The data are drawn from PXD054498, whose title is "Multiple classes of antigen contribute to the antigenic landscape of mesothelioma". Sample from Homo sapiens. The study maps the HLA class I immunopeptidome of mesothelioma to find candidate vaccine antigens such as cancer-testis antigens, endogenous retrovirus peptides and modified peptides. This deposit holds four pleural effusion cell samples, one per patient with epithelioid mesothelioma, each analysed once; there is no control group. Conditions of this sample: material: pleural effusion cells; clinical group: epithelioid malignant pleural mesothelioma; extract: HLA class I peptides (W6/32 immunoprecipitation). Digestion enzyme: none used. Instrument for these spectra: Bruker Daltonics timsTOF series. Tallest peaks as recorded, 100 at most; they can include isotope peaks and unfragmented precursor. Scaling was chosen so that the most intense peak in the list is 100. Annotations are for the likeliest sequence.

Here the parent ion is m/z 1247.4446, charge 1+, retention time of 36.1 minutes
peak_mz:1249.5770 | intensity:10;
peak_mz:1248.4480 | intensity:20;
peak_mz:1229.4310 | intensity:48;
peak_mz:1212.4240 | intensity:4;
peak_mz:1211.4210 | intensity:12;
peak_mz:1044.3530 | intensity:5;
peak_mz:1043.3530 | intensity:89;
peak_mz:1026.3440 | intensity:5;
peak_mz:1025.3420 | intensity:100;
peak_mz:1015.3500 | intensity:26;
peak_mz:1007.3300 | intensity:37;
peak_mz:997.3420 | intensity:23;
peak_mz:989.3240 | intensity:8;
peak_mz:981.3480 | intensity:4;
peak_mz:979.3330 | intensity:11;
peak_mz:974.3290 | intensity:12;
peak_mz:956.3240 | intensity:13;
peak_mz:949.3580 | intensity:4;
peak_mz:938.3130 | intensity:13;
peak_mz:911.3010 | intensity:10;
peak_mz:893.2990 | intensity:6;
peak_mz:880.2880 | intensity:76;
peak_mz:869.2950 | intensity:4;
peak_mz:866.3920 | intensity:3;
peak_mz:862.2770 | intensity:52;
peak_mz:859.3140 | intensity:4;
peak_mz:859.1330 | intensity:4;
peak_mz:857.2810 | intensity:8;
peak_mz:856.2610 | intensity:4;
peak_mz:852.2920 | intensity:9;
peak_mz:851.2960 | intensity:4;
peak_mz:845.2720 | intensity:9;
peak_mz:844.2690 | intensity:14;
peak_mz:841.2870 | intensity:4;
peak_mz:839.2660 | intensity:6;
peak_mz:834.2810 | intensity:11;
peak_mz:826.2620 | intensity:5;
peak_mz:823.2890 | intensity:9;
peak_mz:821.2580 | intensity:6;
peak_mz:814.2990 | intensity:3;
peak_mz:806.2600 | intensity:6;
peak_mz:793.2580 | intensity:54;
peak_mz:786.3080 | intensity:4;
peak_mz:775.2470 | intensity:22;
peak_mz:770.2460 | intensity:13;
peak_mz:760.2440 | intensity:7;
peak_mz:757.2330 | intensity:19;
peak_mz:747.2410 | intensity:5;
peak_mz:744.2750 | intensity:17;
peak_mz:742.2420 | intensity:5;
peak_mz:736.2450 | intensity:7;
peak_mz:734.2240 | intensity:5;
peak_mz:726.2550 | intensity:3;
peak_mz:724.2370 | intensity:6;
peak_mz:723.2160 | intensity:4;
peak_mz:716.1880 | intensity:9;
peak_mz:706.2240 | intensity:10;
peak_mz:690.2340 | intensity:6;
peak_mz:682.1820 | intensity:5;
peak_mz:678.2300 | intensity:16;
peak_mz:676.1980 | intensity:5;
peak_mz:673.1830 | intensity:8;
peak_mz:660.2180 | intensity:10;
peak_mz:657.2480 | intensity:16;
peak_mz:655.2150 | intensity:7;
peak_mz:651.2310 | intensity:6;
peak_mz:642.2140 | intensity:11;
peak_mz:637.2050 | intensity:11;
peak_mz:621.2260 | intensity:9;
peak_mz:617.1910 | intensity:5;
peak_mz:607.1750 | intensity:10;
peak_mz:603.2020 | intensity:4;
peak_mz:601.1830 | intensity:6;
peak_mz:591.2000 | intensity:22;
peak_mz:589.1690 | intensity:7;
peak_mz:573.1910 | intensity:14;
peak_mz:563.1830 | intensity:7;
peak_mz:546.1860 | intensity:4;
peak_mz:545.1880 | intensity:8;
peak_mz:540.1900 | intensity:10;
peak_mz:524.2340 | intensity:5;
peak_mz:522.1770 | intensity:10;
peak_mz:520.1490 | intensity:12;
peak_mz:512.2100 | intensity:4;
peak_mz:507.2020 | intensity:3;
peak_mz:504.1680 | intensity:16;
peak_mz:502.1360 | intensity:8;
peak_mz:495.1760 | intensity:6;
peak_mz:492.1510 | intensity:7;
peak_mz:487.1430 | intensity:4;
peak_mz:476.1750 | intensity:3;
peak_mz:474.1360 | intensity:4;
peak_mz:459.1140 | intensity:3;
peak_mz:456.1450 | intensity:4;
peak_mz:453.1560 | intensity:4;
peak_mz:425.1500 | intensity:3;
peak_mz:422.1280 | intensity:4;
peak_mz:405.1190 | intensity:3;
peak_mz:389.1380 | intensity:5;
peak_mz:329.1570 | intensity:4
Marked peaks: 657.2480 [y(5)], 744.2750 [y(6) +S], 974.3290 [y(8) +DD], 389.1380 [b(3) +SWD], 504.1680 [b(4) +D], 591.2000 [b(5) +S], 678.2300 [b(6) +S], 793.2580 [b(7) +D], 880.2880 [b(8) +S], 1043.3530 [b(9) +Y], 841.2870 [y(7)-H2O], 956.3240 [y(8)-H2O], 573.1910 [b(5)-H2O], 660.2180 [b(6)-H2O], 775.2470 [b(7)-H2O], 862.2770 [b(8)-H2O], 1025.3420 [b(9)-H2O], 476.1750 [a(4)], 852.2920 [a(8)], 1015.3500 [a(9)], 1229.4310 [p-H2O], 405.1190 [DDSS internal], 453.1560 [SDSY internal], 1026.3440 [b(9)-H2O+i], 1044.3530 [b(9)+i]
Likeliest peptide: SWDDSSDSYW, confident
Modified residues: none
Formula: C55H66N12O22
Calculated monoisotopic mass: 1246.4415 Da
Mass error: -3.3 ppm
Cleavages seen: 8 of 9
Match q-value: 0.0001
Protein match: ADP-ribosylation factor GTPase-activating protein 3 (ARFGAP3, Q9NP61)
Measured neutral mass: 1246.437 Da